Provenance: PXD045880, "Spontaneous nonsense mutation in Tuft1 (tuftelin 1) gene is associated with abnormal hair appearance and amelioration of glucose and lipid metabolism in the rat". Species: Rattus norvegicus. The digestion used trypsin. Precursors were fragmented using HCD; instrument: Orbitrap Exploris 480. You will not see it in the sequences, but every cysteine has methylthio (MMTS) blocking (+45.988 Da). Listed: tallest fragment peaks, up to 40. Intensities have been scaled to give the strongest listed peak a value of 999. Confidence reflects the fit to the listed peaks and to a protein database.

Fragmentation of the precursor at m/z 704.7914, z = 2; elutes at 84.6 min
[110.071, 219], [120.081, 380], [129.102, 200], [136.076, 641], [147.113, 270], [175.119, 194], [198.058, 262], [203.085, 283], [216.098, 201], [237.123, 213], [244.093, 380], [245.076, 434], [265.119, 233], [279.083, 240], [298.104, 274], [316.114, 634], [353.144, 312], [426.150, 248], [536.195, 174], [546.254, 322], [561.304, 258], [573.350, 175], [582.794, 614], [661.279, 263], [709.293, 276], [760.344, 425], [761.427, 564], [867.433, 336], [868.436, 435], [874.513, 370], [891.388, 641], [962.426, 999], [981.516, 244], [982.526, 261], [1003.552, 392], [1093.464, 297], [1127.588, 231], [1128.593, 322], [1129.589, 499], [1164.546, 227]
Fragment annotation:
ion	m/z
y1	147.113
y4	546.254
y5	661.279
y6	760.344
y7	891.388
y8	962.426
y9	1093.464
b2	245.076
b3	316.114
y1-H2O	129.102
b3-H2O	298.104
imm H	110.071
ID: EDAMAMVDHCLK [high]
PTMs: only the fixed ones
Chemical formula: C56H93N15O19S4
Theoretical neutral mass: 1407.5655 Da
Share of listed intensity explained: 36%
Bond coverage: 8 of 11
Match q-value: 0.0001
Order not shown by the fragments: E1-D2, H9-L11